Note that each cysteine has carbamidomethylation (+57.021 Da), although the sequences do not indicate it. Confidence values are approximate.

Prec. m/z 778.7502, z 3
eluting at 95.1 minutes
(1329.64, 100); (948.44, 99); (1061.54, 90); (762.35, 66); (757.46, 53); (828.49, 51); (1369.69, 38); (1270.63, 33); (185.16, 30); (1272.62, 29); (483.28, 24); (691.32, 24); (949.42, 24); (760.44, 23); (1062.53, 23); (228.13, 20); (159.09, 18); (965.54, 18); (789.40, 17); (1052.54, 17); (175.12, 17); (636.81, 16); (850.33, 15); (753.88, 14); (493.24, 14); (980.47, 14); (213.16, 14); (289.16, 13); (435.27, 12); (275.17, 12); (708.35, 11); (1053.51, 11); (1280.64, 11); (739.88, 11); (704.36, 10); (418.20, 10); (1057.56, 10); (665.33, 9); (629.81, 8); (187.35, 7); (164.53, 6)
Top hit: VLSAEQLRDEEVHAGLGELLR [0.90]
Chemical formula: C100H168N30O34
Intensity explained: 42%
Bonds covered: 6 of 20
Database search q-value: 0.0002
Source protein: Serpin H1 (SERPINH1, P50454)
Precursor neutral mass: 2333.229 Da
Specificity: one end was not made by the enzyme
Order not fixed by the main ion series: V1-L2, S3-E11, G15-L20
Fragment ions:
175.12  y1
185.16  a2
213.16  b2
228.13  GLG internal
483.28  y9^2
753.88  b13^2
757.46  y7
789.40  b14^2
828.49  y8
965.54  y9
1052.54  y19-H2O^2
1061.54  y19^2
1270.63  b11
1369.69  b12

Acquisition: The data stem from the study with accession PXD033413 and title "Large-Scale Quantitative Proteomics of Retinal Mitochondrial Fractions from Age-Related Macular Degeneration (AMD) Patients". The sample was prepared from Homo sapiens. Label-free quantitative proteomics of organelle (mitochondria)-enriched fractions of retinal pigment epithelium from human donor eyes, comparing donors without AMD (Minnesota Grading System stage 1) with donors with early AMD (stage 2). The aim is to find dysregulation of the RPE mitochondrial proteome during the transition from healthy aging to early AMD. Experimental condition: material: retinal pigment epithelium, organelle-enriched fraction; clinical group: early AMD (Minnesota Grading System stage 2). Peptides were generated by digestion with trypsin. The instrument in this experiment was Orbitrap Fusion Lumos.